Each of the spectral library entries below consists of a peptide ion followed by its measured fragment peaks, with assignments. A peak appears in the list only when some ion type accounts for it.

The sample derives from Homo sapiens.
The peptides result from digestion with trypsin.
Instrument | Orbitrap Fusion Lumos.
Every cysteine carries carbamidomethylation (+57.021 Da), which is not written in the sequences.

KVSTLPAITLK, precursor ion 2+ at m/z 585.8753
    129.1018 | 999 "y1-H2O+"
    130.0860 | 102 "y1-NH3+"
    147.1125 | 210 "y1+"
    211.1437 | 57 "b2-NH3+"
    228.1699 | 70 "b2+"
    260.1972 | 52 "y2+"
    343.2336 | 122 "y3-H2O+"
    361.2465 | 65 "y3+"
    369.2545 | 53 "y7-H2O++"
    529.3325 | 59 "b5+"
    642.4201 | 258 "y6+"
    755.5047 | 88 "y7+"
    943.5790 | 597 "y9+"
    1042.6398 | 217 "y10+"
Estimated probability: 99%